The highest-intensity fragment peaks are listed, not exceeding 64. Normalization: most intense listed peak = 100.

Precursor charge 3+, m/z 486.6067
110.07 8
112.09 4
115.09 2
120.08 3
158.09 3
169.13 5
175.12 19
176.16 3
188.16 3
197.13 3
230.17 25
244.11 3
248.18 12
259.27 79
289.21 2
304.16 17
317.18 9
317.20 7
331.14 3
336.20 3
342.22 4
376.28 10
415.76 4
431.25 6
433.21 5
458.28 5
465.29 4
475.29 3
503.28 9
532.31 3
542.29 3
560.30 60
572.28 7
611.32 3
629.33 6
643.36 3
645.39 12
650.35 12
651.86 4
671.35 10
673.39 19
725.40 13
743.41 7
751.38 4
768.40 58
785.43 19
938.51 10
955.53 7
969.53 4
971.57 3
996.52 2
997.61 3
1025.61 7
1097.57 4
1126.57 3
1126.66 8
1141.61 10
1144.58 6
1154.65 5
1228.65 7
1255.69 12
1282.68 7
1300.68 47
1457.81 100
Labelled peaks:
175.12,y1 +R
304.16,y2 +E
433.21,y3 +E
785.43,y6 +PVR
955.53,y8 +GI
1141.61,y9 +W
317.20,b1 +(tmt)-S
503.28,b2 +W
560.30,b3 +G
673.39,b4 +I
1025.61,b7 +PVR
1154.65,b8 +E
158.09,y1-NH3
572.28,y4-NH3
671.35,y5-NH3
768.40,y6-NH3
938.51,y8-NH3
542.29,b3-H2O
289.21,a1
475.29,a2
532.31,a3
645.39,a4
997.61,a7
1126.66,a8
1457.81,precursor
611.32,int. PVREE
112.09,imm R-NH3
230.17,tag ion
Best match: (tmt)-SWGIPVREER (secure)
Theoretical neutral mass: 1456.7990 Da
Share of listed intensity explained: 58%
Bond coverage: 7 of 9
Protein's organism: Bacillus subtilis
Residues the ladder does not order: P5-R7

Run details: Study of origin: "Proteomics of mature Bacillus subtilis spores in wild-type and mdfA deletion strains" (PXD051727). The biological source of the sample is Bacillus subtilis PY79. Recorded for this sample: strain: PY79; material: mature spores; extract: high pH reversed-phase peptide fraction; fraction: 5. The digesting enzyme was trypsin. Which instrument? Orbitrap Fusion.